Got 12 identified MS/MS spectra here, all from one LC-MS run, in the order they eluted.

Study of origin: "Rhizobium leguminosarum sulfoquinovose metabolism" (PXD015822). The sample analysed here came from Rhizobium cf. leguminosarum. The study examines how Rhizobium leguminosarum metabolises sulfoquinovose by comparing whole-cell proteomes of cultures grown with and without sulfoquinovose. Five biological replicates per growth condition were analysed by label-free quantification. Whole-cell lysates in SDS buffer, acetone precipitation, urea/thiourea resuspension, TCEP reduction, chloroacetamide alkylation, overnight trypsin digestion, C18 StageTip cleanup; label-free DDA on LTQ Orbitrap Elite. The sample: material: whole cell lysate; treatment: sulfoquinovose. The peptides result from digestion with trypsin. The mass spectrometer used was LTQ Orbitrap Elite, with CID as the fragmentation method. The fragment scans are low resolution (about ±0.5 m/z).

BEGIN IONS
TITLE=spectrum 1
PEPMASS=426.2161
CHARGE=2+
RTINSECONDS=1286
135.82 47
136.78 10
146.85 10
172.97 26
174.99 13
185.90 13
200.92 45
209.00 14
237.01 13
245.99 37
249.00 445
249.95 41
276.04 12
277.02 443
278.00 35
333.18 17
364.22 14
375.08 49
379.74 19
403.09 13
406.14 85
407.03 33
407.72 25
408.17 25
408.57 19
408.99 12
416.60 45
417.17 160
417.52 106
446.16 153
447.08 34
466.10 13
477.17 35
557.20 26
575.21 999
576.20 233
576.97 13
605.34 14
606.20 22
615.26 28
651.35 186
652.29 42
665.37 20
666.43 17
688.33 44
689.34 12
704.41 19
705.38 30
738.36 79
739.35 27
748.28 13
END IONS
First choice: YLEAEAR, probability 99%
What each peak is: 245.99 = y2 +AR; 375.08 = y3 +E; 446.16 = y4 +A; 575.21 = y5 +E; 688.33 = y6 +L; 277.02 = b2 +YL; 406.14 = b3 +E; 477.17 = b4 +A; 606.20 = b5 +E; 557.20 = y5-18; 249.00 = a2; 417.17 = p-18(2+); 407.03 = b3+i; 447.08 = y4+i; 576.20 = y5+i; 689.34 = y6+i

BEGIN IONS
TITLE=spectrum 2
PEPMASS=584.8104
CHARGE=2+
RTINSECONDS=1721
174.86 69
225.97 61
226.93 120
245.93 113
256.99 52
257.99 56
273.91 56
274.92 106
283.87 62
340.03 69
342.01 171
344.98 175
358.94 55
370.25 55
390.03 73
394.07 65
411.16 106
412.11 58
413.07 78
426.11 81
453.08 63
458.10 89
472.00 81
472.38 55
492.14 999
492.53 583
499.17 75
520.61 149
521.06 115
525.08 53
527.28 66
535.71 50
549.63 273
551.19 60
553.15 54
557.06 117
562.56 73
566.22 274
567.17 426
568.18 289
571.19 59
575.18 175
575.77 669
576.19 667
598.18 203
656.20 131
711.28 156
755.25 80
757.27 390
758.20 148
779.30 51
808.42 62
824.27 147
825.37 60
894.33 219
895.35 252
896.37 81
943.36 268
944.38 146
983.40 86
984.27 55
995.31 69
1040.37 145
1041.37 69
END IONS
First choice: C[Carbamidomethyl]LALIAHDQK, probability 99%
What each peak is: 274.92 = y2 +QK; 390.03 = y3 +D; 527.28 = y4 +H; 598.18 = y5 +A; 711.28 = y6 +I; 824.27 = y7 +L; 895.35 = y8 +A; 273.91 = b2 +C[Carbamidomethyl]L; 344.98 = b3 +A; 458.10 = b4 +L; 571.19 = b5 +I; 779.30 = b7 +AH; 894.33 = b8 +D; 257.99 = y2-17; 553.15 = b5-18; 245.93 = a2; 575.77 = p-18(2+); 825.37 = y7+i; 896.37 = y8+i

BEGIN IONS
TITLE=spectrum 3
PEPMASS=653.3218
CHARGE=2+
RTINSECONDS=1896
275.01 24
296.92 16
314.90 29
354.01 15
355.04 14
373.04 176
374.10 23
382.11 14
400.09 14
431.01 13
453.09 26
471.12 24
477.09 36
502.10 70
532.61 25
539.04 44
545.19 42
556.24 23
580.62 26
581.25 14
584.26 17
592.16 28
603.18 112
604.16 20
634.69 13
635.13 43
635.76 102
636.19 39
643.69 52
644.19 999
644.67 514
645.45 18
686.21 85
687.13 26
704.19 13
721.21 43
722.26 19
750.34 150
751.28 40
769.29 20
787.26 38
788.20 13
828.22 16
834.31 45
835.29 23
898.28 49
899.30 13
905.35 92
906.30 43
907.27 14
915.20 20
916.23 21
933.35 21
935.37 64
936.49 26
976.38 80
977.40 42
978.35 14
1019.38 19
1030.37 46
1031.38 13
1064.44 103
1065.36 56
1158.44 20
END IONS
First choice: QIEGQFTEPTR, probability 99%
What each peak is: 373.04 = y3 +PTR; 502.10 = y4 +E; 603.18 = y5 +T; 750.34 = y6 +F; 935.37 = y8 +GQ; 1064.44 = y9 +E; 532.61 = y9(2+); 556.24 = b5; 933.35 = b8 +FTE; 1030.37 = b9 +P; 686.21 = b6-17; 787.26 = b7-17; 916.23 = b8-17; 905.35 = a8; 644.19 = p-18(2+); 374.10 = y3+i; 604.16 = y5+i; 687.13 = b6-17+i; 751.28 = y6+i; 788.20 = b7-17+i; 936.49 = y8+i; 1031.38 = b9+i; 1065.36 = y9+i

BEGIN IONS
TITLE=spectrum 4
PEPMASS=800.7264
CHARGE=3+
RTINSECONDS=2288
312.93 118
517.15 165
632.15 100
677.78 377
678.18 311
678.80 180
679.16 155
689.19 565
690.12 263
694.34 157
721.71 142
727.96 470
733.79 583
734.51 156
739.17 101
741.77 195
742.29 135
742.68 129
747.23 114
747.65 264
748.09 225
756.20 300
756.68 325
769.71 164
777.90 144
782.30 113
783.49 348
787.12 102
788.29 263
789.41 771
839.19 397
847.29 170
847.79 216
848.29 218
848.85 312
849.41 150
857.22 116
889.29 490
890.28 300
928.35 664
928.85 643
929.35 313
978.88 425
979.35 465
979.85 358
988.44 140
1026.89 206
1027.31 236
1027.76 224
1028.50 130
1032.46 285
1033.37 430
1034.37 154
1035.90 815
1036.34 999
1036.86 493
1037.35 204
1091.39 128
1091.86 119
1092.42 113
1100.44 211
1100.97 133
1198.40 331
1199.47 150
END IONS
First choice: SNQNTC[Carbamidomethyl]VNQRPLVTVGDEVNR, probability 99%
What each peak is: 517.15 = y4; 632.15 = y5 +D; 689.19 = y6 +G; 788.29 = y7 +V; 889.29 = y8 +T; 988.44 = y9 +V; 1198.40 = y11 +PL; 677.78 = y12(2+) +R; 741.77 = y13(2+) +Q; 848.85 = y15(2+) +VN; 928.35 = y16(2+) +C[Carbamidomethyl]; 979.35 = y17(2+) +T; 1036.34 = y18(2+) +N; 1100.44 = y19(2+) +Q; 733.79 = y19(3+); 756.68 = b13(2+); 312.93 = b3-17; 787.12 = b7-17; 747.23 = b13-18(2+); 847.29 = b15-18(2+); 690.12 = y6+i; 890.28 = y8+i; 1199.47 = y11+i

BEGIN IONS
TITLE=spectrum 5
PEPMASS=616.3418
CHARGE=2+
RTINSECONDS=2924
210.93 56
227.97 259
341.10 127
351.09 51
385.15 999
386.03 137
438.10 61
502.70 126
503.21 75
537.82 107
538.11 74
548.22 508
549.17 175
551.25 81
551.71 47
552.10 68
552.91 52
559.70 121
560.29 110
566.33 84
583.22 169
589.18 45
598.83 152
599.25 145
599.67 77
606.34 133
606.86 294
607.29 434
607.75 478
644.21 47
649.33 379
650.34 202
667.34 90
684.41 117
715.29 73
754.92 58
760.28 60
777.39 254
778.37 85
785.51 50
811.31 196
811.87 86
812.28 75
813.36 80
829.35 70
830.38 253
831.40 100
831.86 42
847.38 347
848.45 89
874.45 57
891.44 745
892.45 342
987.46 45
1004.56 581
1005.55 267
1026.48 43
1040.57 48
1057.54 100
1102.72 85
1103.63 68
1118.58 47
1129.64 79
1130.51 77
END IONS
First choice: ININQTYPLR, probability 99%
What each peak is: 385.15 = y3 +PLR; 548.22 = y4 +Y; 649.33 = y5 +T; 777.39 = y6 +Q; 891.44 = y7 +N; 1004.56 = y8 +I; 502.70 = y8(2+); 1118.58 = y9 +N; 559.70 = y9(2+); 227.97 = b2 +IN; 341.10 = b3 +I; 583.22 = b5 +NQ; 684.41 = b6 +T; 847.38 = b7 +Y; 1057.54 = b9 +PL; 760.28 = y6-17; 874.45 = y7-17; 987.46 = y8-17; 210.93 = b2-17; 438.10 = b4-17; 667.34 = b6-17; 829.35 = b7-18; 830.38 = b7-17; 1040.57 = b9-17; 607.75 = p-18(2+); 386.03 = y3+i; 549.17 = y4+i; 650.34 = y5+i; 778.37 = y6+i; 831.40 = b7-17+i; 848.45 = b7+i; 892.45 = y7+i; 1005.55 = y8+i

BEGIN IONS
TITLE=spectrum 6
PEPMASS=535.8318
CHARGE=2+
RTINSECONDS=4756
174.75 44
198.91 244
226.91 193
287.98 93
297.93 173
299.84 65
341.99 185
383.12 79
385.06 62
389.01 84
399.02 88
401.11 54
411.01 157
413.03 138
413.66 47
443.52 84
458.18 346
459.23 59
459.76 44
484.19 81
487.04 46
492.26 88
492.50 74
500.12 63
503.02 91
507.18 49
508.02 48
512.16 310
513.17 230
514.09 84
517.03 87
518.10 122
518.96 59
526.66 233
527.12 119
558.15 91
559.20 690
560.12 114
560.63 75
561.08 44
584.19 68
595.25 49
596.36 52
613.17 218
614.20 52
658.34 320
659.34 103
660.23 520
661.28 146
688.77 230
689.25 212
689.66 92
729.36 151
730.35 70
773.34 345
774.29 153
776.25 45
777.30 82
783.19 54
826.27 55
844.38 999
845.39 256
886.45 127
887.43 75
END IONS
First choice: LLDAVTGLIR, probability 99%
What each peak is: 287.98 = y2 +IR; 401.11 = y3 +L; 458.18 = y4 +G; 559.20 = y5 +T; 658.34 = y6 +V; 729.36 = y7 +A; 844.38 = y8 +D; 226.91 = b2 +LL; 341.99 = b3 +D; 413.03 = b4 +A; 512.16 = b5 +V; 613.17 = b6 +T; 783.19 = b8 +GL; 383.12 = y3-18; 826.27 = y8-18; 595.25 = b6-18; 385.06 = a4; 484.19 = a5; 526.66 = p-18(2+); 459.23 = y4+i; 560.12 = y5+i; 614.20 = b6+i; 659.34 = y6+i; 730.35 = y7+i; 845.39 = y8+i

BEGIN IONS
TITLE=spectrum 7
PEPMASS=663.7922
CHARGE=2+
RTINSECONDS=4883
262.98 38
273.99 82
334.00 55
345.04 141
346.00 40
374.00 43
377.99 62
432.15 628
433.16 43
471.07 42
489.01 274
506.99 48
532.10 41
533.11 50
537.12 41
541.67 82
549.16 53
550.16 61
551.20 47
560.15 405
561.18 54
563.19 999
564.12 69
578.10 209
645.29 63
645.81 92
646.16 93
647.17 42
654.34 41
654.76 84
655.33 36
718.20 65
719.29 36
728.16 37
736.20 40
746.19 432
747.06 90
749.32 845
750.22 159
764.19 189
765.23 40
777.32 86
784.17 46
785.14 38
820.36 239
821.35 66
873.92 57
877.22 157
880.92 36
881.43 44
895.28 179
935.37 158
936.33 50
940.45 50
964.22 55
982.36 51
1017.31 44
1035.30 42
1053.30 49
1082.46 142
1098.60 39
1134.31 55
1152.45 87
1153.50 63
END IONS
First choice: EDFDAWMSAVR, probability 99%
What each peak is: 273.99 = y2 +VR; 345.04 = y3 +A; 432.15 = y4 +S; 563.19 = y5 +M; 749.32 = y6 +W; 820.36 = y7 +A; 935.37 = y8 +D; 1082.46 = y9 +F; 541.67 = y9(2+); 506.99 = b4; 578.10 = b5 +A; 764.19 = b6 +W; 895.28 = b7 +M; 982.36 = b8 +S; 1053.30 = b9 +A; 1152.45 = b10 +V; 374.00 = b3-18; 489.01 = b4-18; 560.15 = b5-18; 746.19 = b6-18; 877.22 = b7-18; 964.22 = b8-18; 1035.30 = b9-18; 1134.31 = b10-18; 550.16 = a5; 736.20 = a6; 654.76 = p-18(2+); 433.16 = y4+i; 561.18 = b5-18+i; 564.12 = y5+i; 747.06 = b6-18+i; 750.22 = y6+i; 765.23 = b6+i; 821.35 = y7+i; 936.33 = y8+i; 1153.50 = b10+i

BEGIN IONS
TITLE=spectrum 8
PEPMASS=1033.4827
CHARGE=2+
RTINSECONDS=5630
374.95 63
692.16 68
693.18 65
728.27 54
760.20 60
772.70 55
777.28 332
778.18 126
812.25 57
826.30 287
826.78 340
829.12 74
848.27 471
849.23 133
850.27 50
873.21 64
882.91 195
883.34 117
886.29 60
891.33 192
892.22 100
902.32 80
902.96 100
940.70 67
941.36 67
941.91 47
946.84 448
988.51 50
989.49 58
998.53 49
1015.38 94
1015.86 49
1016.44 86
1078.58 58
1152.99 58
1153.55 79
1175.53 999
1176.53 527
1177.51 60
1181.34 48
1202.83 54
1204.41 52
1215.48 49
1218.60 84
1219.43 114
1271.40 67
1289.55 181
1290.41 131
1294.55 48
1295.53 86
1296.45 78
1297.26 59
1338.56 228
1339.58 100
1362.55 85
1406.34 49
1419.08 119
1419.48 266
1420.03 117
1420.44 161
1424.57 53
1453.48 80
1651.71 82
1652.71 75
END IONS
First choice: WDLPTDYPMVAPAYAEAR, probability 99%
What each peak is: 777.28 = y7; 848.27 = y8 +A; 1078.58 = y10 +MV; 1175.53 = y11 +P; 1338.56 = y12 +Y; 1453.48 = y13 +D; 1651.71 = y15 +PT; 826.78 = y15(2+); 882.91 = y16(2+) +L; 728.27 = b6; 891.33 = b7 +Y; 988.51 = b8 +P; 1218.60 = b10 +MV; 1289.55 = b11 +A; 873.21 = b7-18; 1271.40 = b11-18; 778.18 = y7+i; 849.23 = y8+i; 892.22 = b7+i; 1176.53 = y11+i; 1290.41 = b11+i; 1339.58 = y12+i; 1652.71 = y15+i

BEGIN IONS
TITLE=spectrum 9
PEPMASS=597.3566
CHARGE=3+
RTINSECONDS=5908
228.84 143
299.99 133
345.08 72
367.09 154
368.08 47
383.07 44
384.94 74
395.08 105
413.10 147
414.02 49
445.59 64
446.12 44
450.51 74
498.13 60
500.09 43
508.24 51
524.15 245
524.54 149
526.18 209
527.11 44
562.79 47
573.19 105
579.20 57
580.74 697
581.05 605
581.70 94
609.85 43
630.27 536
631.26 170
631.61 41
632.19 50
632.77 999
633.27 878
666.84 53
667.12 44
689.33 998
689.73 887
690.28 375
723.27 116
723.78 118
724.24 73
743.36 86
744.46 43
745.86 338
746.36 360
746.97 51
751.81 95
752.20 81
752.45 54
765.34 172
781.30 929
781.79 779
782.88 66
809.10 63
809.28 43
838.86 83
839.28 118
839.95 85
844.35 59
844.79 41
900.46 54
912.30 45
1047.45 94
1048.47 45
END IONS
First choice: LDAIIPFAALPTAVIHK, probability 90%
What each peak is: 765.34 = y7; 383.07 = y7(2+); 632.77 = y12(2+); 689.33 = y13(2+) +I; 746.36 = y14(2+) +I; 781.30 = y15(2+) +A; 839.28 = y16(2+) +D; 299.99 = b3 +LDA; 413.10 = b4 +I; 526.18 = b5 +I; 912.30 = b9; 395.08 = b4-18; 508.24 = b5-18; 414.02 = b4+i; 527.11 = b5+i

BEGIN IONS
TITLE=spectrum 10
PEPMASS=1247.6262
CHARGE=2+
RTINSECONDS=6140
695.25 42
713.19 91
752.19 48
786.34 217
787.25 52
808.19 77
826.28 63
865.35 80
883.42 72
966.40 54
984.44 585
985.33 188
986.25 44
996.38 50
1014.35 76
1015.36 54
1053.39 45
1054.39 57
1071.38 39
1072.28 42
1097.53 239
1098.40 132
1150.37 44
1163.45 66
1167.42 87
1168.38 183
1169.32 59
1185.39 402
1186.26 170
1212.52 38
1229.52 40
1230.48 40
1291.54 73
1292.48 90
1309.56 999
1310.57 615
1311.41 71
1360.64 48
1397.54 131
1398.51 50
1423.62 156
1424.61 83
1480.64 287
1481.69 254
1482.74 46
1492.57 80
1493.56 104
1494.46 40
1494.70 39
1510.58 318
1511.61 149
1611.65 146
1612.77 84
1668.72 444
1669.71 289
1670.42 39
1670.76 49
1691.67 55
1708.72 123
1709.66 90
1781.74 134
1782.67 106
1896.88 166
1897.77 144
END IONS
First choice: AGGADIIDLGMGNPDLPTPQSIVDK, probability 90%
What each peak is: 786.34 = y7; 984.44 = y9 +PT; 1097.53 = y10 +L; 1212.52 = y11 +D; 1309.56 = y12 +P; 1423.62 = y13 +N; 1480.64 = y14 +G; 1611.65 = y15 +M; 1668.72 = y16 +G; 1781.74 = y17 +L; 1896.88 = y18 +D; 713.19 = b8; 826.28 = b9 +L; 883.42 = b10 +G; 1014.35 = b11 +M; 1071.38 = b12 +G; 1185.39 = b13 +N; 1397.54 = b15 +PD; 1510.58 = b16 +L; 1708.72 = b18 +PT; 966.40 = y9-18; 1291.54 = y12-18; 1292.48 = y12-17; 695.25 = b8-18; 808.19 = b9-18; 865.35 = b10-18; 996.38 = b11-18; 1053.39 = b12-18; 1054.39 = b12-17; 1167.42 = b13-18; 1168.38 = b13-17; 1492.57 = b16-18; 1493.56 = b16-17; 1691.67 = b18-17; 787.25 = y7+i; 985.33 = y9+i; 1015.36 = b11+i; 1098.40 = y10+i; 1169.32 = b13-17+i; 1186.26 = b13+i; 1310.57 = y12+i; 1398.51 = b15+i; 1424.61 = y13+i; 1481.69 = y14+i; 1494.46 = b16-17+i; 1511.61 = b16+i; 1612.77 = y15+i; 1669.71 = y16+i; 1709.66 = b18+i; 1782.67 = y17+i; 1897.77 = y18+i

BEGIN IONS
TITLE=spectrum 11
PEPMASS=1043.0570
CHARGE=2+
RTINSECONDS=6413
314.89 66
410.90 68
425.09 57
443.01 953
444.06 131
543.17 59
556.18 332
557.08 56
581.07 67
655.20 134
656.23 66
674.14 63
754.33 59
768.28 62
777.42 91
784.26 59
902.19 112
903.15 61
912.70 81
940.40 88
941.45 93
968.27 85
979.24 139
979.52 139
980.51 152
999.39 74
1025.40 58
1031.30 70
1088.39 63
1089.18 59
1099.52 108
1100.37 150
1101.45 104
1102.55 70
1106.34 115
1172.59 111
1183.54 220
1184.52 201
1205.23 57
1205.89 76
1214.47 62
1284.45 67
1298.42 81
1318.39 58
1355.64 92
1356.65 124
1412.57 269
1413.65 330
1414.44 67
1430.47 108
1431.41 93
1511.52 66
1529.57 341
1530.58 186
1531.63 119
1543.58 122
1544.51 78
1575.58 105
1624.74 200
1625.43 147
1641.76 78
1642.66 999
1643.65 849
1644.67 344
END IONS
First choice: ISLDLMGGDFGPQVVIPGAAK, probability 99%
What each peak is: 443.01 = y5; 556.18 = y6 +I; 754.33 = y8 +VV; 979.52 = y10 +PQ; 1183.54 = y12 +FG; 1298.42 = y13 +D; 1355.64 = y14 +G; 1412.57 = y15 +G; 1543.58 = y16 +M; 902.19 = b9; 1106.34 = b11 +FG; 1430.47 = b14 +PQV; 1529.57 = b15 +V; 1642.66 = b16 +I; 425.09 = y5-18; 1031.30 = b10-18; 1088.39 = b11-18; 1511.52 = b15-18; 1624.74 = b16-18; 655.20 = y7 or b6-18; 444.06 = y5+i; 557.08 = y6+i; 903.15 = b9+i; 1184.52 = y12+i; 1431.41 = b14+i; 1530.58 = b15+i; 1544.51 = y16+i; 1643.65 = b16+i

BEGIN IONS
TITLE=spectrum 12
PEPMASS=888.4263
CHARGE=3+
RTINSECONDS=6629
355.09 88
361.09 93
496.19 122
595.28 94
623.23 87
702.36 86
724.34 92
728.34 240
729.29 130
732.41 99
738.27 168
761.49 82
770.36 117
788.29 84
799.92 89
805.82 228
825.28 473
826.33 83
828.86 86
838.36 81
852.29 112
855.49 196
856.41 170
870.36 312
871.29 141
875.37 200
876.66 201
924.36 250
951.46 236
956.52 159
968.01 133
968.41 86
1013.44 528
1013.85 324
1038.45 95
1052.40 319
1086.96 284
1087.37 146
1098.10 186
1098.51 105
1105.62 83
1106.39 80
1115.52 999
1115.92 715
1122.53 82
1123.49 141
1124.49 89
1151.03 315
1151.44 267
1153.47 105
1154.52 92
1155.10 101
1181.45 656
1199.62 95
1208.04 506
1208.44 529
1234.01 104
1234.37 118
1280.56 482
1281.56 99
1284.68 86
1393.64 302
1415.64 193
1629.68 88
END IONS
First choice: TFNAGFNTVEFTSSALVDMAFHTR, probability 90%
What each peak is: 956.52 = y17(2+); 1013.44 = y18(2+) +N; 1086.96 = y19(2+) +F; 1115.52 = y20(2+) +G; 1151.03 = y21(2+) +A; 1208.44 = y22(2+) +N; 805.82 = y22(3+); 788.29 = b15(2+); 951.46 = b18(2+) +LVD; 1052.40 = b20(2+) +MA; 724.34 = a7